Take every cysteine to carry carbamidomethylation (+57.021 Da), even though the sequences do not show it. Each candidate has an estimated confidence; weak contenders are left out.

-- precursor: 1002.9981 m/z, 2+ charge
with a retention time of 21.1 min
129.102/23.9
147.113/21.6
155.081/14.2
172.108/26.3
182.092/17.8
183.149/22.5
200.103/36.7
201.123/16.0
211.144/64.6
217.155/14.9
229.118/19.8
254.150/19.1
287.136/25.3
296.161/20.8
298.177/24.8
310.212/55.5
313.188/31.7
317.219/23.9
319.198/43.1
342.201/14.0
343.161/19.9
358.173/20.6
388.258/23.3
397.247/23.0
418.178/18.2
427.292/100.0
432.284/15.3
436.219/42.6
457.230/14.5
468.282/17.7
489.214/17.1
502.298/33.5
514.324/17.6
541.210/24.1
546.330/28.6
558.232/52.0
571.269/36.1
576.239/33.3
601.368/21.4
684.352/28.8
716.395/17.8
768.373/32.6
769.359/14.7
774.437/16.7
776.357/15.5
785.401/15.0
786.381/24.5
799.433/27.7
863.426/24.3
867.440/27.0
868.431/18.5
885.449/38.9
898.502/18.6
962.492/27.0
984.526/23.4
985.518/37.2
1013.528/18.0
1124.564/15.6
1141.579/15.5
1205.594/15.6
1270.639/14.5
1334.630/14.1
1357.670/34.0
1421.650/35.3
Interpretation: QAIGTLSEQDVM[Oxidation]DVNAGLK, probability 99%
Formula: C83H141N23O32S; Calculated mass: 2003.9834 Da; Precursor error: -0.9 ppm; Share of listed intensity explained: 33%; Bond coverage: 13 of 18; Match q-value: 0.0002; From protein: Outer membrane protein TolC (tolC, Q9K2Y1); Protein's organism: Vibrio cholerae; Observed mass: 2003.982 Da
Marked peaks:
y1-H2O	129.102
y1	147.113
a2	172.108
b2-H2O	182.092
b2	200.103
b3-NH3	296.161
b3	313.188
y3	317.219
int. QDV	343.161
y4	388.258
y5	502.298
y6	601.368
y7	716.395
y8-CH4SO	799.433
y8	863.426
y9-CH4SO	898.502
y9	962.492
y10-CH4SO	1013.528
b11-H2O	1124.564
y11	1205.594
y12	1334.630
y13-CH4SO	1357.670
y13	1421.650

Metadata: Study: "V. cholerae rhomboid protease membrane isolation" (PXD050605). Taxonomy: Vibrio cholerae O1 biovar El Tor str. N16961. Recorded for this sample: strain: N16961; material: membrane fraction; fraction: gel band 10. Digestion was done with trypsin. The peptides were measured on Orbitrap Fusion Lumos.